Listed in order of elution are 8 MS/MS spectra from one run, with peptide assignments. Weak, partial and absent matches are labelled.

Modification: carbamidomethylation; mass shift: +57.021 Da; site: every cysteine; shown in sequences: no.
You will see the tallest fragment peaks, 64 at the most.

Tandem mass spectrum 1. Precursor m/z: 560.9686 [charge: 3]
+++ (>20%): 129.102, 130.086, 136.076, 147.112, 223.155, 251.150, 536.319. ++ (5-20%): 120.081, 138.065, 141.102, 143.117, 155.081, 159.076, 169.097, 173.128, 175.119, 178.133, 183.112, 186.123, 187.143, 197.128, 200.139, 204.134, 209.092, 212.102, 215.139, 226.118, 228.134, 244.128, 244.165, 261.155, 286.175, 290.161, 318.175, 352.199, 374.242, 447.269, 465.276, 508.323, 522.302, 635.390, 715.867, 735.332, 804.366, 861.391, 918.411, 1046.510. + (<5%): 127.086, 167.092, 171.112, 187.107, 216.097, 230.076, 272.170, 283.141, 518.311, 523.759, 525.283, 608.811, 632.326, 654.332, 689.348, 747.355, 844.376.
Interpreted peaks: nothing assigned
Matches: no peptide assigned
Precursor neutral mass: 1679.884 Da

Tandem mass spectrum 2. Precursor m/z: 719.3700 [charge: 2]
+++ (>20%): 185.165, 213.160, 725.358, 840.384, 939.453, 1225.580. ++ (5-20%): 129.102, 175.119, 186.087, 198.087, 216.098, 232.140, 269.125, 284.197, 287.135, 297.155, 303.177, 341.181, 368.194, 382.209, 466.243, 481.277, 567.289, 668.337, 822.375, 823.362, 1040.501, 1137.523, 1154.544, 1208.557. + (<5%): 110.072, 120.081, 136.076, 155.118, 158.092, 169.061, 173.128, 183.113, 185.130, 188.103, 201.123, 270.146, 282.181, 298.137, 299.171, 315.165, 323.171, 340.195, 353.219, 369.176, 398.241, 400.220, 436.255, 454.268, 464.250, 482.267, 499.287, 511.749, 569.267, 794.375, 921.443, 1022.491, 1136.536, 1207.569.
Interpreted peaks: 939.453 (y7) | 1040.501 (y8) | 1154.544 (y9) | 284.197 (b3) | 481.277 (b5-H2O) | 175.119 (y1) | 1137.523 (y9-NH3) | 398.241 (b4) | 499.287 (b5) | 136.076 (imm. Y) | 158.092 (y1-NH3) | 120.081 (imm. F) | 511.749 (y8-H2O(2+)) | 110.072 (imm. H) | 1022.491 (y8-H2O) | 1136.536 (y9-H2O) | 482.267 (b5-NH3) | 569.267 (y9-NH3(2+))
Matches:
#1 LGLNTFM[Oxidation]GYLHR (70%)
Precursor neutral mass: 1436.725 Da

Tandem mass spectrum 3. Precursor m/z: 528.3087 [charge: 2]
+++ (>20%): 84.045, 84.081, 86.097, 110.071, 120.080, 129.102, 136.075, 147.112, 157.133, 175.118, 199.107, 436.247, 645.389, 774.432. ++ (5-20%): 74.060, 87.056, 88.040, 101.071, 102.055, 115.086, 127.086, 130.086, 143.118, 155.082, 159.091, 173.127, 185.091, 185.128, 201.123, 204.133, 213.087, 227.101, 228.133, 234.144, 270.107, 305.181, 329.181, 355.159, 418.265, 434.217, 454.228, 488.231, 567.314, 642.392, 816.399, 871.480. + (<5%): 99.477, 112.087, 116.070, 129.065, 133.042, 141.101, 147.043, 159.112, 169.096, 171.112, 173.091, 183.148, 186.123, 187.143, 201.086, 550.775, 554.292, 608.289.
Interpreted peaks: 86.097 (imm. L/I) | 129.102 (y1-H2O) | 84.081 (imm. K-NH3) | 147.112 (y1) | 227.101 (b2-NH3) | 130.086 (y1-NH3) | 74.060 (imm. T) | 642.392 (y6) | 88.040 (imm. D)
Matches:
#1 KDVATSLPPK (30%)
Precursor neutral mass: 1054.603 Da

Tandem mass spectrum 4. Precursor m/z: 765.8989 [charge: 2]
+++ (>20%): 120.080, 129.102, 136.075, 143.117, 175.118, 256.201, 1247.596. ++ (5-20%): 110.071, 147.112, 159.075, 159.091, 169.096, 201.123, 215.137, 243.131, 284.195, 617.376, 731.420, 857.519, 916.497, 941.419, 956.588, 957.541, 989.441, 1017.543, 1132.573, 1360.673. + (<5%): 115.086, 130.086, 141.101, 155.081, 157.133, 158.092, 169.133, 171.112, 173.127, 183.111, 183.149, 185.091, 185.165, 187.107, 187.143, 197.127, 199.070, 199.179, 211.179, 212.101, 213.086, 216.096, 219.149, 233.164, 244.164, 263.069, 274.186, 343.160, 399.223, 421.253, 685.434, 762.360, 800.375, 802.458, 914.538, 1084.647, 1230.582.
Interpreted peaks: nothing assigned
Matches: not identified
Precursor neutral mass: 1529.783 Da

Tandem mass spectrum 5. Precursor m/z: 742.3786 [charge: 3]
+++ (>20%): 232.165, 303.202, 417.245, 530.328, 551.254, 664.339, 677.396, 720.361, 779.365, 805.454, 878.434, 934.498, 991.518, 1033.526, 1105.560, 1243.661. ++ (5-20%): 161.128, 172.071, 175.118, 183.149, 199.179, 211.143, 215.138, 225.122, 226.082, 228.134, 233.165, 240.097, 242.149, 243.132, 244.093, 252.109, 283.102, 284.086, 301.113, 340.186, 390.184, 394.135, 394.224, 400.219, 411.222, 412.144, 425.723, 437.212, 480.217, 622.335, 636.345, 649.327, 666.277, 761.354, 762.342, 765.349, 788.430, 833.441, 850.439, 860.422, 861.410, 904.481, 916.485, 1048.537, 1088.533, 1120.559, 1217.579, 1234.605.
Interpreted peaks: nothing assigned
Matches: unidentified
Precursor neutral mass: 2224.114 Da

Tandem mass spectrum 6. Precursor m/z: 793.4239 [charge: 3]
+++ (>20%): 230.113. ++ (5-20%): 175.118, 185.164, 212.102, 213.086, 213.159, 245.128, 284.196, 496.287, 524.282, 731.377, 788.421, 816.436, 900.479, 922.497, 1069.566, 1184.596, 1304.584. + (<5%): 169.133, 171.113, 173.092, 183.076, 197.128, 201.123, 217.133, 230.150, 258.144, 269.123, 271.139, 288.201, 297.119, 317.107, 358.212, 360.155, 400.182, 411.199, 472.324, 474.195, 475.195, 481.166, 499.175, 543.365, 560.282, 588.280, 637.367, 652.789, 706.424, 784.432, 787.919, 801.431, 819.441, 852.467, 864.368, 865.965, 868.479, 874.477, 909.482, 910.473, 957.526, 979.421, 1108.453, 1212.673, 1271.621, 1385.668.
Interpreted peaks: nothing assigned
Matches: no confident match
Precursor neutral mass: 2377.250 Da

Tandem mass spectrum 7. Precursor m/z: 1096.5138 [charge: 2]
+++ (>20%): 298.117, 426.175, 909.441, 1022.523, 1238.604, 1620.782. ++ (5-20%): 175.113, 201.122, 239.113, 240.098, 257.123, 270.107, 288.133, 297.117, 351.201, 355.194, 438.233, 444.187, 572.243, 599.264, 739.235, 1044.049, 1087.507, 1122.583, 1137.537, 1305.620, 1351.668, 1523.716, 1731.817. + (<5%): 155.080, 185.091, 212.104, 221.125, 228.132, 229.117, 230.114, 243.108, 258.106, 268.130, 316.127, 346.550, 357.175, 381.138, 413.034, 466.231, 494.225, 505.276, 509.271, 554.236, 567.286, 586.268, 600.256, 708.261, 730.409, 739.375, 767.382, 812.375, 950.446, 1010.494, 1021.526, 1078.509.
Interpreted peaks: nothing assigned
Matches: no confident match
Precursor neutral mass: 2191.013 Da

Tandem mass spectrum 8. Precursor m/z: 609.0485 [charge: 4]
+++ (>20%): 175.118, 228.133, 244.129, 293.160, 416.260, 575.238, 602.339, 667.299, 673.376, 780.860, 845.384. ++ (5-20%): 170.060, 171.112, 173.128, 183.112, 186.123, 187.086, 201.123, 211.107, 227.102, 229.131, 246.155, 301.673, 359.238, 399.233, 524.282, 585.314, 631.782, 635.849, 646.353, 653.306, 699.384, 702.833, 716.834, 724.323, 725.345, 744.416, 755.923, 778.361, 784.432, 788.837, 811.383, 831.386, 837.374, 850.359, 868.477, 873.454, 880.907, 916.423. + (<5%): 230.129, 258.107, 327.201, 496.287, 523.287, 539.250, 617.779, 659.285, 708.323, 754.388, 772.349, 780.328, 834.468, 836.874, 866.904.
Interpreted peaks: nothing assigned
Matches: not identified
Precursor neutral mass: 2432.165 Da

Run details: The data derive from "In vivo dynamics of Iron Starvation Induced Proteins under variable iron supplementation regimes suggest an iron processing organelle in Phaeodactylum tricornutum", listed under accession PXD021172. This sample is of Phaeodactylum tricornutum origin. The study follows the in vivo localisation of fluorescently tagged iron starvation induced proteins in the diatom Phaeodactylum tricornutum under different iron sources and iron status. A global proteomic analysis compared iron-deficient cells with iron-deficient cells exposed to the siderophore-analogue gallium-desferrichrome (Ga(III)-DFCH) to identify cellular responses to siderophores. Sample details: material: cells. Proteolytic enzyme: trypsin. Measurements were performed with Q Exactive Plus as the instrument.